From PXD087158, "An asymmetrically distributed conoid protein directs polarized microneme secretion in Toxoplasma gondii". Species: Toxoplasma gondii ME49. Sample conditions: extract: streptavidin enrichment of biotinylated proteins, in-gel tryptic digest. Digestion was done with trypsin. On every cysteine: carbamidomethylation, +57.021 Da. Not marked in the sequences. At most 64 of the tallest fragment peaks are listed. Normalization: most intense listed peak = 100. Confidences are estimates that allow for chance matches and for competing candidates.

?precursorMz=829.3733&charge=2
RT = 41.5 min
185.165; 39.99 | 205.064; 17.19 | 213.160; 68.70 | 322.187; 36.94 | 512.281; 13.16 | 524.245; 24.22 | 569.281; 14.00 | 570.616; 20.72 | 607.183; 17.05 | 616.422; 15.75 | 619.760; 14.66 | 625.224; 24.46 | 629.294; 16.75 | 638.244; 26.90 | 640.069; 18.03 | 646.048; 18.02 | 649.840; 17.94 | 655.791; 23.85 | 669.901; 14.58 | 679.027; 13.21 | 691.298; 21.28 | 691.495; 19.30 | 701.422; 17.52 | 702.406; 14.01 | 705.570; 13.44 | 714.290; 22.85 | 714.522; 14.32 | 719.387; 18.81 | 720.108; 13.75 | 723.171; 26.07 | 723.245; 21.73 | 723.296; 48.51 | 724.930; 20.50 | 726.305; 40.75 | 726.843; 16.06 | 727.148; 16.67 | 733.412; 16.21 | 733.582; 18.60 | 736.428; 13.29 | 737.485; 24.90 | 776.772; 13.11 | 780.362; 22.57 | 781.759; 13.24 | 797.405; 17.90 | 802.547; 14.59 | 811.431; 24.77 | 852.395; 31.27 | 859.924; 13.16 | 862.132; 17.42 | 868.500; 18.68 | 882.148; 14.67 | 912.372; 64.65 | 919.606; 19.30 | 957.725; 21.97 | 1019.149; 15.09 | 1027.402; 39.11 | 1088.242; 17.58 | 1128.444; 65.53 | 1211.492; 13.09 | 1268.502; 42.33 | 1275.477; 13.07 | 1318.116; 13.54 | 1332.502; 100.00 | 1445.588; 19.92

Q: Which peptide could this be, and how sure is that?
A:
1. LVIGM(ox)TDGESDSDFR: almost certain, 99%

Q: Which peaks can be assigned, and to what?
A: a2 at 185.165, internal GM(ox) at 205.064, b2 at 213.160, y2 at 322.187, y4 at 524.245, y11^2+ at 638.244, y13-CH4SO^2+ at 691.298, y13-H2O^2+ at 714.290, y13^2+ at 723.296, y6 at 726.305, y8 at 912.372, y9 at 1027.402, y10 at 1128.444, y12-CH4SO at 1268.502, y11 at 1275.477, y12 at 1332.502, y13 at 1445.588

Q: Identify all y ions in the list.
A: y2, y4, y6, y8, y9, y10, y11, y12 and y13.